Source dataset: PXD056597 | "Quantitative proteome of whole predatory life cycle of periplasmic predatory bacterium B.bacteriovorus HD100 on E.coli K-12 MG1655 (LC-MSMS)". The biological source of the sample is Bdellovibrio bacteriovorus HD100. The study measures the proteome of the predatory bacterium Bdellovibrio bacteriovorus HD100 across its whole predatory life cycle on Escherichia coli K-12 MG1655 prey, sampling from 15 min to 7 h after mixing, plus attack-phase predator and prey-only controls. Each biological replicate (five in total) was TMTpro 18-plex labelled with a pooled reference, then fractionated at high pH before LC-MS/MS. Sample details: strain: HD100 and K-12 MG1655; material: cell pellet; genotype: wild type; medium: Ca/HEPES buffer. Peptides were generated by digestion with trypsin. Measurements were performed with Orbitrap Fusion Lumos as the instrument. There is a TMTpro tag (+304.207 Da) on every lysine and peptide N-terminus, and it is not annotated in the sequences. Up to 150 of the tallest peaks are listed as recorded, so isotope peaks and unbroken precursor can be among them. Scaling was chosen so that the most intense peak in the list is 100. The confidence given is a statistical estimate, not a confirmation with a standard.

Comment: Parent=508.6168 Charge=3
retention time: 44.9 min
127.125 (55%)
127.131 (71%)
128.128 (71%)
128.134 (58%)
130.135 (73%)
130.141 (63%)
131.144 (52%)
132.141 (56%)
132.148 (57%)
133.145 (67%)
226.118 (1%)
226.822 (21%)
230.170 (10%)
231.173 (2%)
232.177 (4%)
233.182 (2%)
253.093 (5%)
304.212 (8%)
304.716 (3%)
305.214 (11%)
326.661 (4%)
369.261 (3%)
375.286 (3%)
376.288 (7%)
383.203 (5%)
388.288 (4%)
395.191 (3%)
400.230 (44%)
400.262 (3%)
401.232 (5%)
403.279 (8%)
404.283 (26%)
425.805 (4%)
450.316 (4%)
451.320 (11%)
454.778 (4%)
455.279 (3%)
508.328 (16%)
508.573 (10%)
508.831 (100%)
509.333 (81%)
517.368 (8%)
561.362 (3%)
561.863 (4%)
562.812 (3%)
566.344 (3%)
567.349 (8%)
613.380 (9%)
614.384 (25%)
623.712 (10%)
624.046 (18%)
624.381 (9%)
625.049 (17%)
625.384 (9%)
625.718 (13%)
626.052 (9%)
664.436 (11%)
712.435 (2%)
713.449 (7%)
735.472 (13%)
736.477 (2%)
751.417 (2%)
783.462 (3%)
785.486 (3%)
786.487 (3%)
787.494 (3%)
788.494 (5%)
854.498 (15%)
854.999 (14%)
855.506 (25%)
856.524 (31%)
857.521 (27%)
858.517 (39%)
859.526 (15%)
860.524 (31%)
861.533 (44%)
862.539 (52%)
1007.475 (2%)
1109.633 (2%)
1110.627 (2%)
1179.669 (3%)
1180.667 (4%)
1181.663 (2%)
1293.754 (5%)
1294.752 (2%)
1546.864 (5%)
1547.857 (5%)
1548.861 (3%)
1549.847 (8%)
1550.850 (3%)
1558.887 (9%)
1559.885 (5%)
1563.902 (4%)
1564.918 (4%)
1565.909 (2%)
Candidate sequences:
1. VLFAHHDPGAR (high, 98%)
Elemental formula: C63[13C]7H107N19[15N]2O17 | Calculated mass: 1522.8329 Da | Bonds covered: 6 of 10 | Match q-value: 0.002 | Source protein: Metallo-beta-lactamase superfamily protein (Bd3353, Q6MI25) | Residues: 271-281 | Taxon: Bdellovibrio bacteriovorus
Fragment ions: 130.135 = reporter, 128.128 = reporter, 127.131 = reporter, 133.145 = reporter, 130.141 = reporter, 128.134 = reporter, 132.148 = reporter, 132.141 = reporter, 127.125 = reporter, 131.144 = reporter, 400.230 = y4, 404.283 = b1, 735.472 = b4, 305.214 = cleaved tag, 664.436 = b3, 517.368 = b2, 376.288 = a1, 401.232 = y4 13C, 383.203 = y4-NH3, 326.661 = y6 2+, 562.812 = b7 2+, 395.191 = y7 2+, 736.477 = b4 13C, 1007.475 = y9